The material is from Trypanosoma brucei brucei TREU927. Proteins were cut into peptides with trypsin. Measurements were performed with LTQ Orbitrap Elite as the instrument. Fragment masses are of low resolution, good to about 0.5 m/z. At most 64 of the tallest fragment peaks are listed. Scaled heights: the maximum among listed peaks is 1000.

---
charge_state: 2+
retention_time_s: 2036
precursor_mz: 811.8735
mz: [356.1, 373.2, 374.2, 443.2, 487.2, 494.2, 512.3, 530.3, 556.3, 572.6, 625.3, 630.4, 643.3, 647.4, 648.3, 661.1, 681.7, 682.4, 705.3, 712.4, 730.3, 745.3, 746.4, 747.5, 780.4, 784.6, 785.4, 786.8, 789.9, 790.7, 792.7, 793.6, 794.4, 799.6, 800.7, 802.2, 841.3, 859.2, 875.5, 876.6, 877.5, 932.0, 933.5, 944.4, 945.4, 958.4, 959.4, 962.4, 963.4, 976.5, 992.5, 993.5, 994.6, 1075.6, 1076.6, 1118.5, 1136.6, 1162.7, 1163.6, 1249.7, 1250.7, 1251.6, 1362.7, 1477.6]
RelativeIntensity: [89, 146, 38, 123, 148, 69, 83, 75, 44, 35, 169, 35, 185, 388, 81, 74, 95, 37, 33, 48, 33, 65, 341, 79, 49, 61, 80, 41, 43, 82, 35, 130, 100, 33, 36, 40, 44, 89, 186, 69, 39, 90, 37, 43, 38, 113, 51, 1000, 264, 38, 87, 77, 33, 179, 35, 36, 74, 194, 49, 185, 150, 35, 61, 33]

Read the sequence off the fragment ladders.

With m/z 811.8735 and charge 2+, the precursor has a neutral mass of 1621.732 Da.

We read the y series from the C-terminus, starting from water plus a proton (19.018):
y 373.2: +354.2 = unidentified residues
y 487.2: +114.0 = N
y 647.4: +160.2 = C(+57.02)
y 746.4: +99.0 = V
y 875.5: +129.1 = E
y 962.4: +86.9 = S
y 1075.6: +113.2 = L/I
y 1162.7: +87.1 = S
y 1249.7: +87.0 = S
y 1362.7: +113.0 = L/I
Going from the last y ion to the whole peptide (MH+): 260.0 = a mass that would fit E + M, or F + L/I, or L/I + M(+15.99), or P + Y

Stepping through the b ions from the N-terminus, beginning from a proton (1.007):
b 976.5: +975.5 = unidentified residues
b 1136.6: +160.1 = C(+57.02)

That gives <gap 260.0>LSSLSEVC(+57.02)N<gap 354.2>; these steps do not settle the rest. L stands for leucine or isoleucine, which have the same mass.

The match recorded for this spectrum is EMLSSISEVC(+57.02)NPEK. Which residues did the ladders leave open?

260.0: EM, 260.083 by calculation
354.2: PEK, 354.190 by calculation
Its calculated mass is 1621.733 Da, and the precursor gives 1621.732.

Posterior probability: 0.99
Fragment annotation: 962.4 is y8, 647.4 is y5, 746.4 is y6, 963.4 is y8 iso1, 1162.7 is y10, 875.5 is y7, 643.3 is b6-H2O, 1249.7 is y11, 1075.6 is y9, 625.3 is y11++, 487.2 is y4, 373.2 is y3, 443.2 is b4-H2O, 958.4 is b9-H2O, 681.7 is y12++, 356.1 is b3-H2O or y3-NH3, 648.3 is y5 iso1, 530.3 is b5-H2O, 1136.6 is b10, 876.6 is y7 iso1, 1362.7 is y12, 959.4 is b9-H2O iso1, 1163.6 is y10 iso1, 944.4 is y8-H2O, 976.5 is b9, 1118.5 is b10-H2O, 1076.6 is y9 iso1, 630.4 is y5-NH3, 730.3 is b7-H2O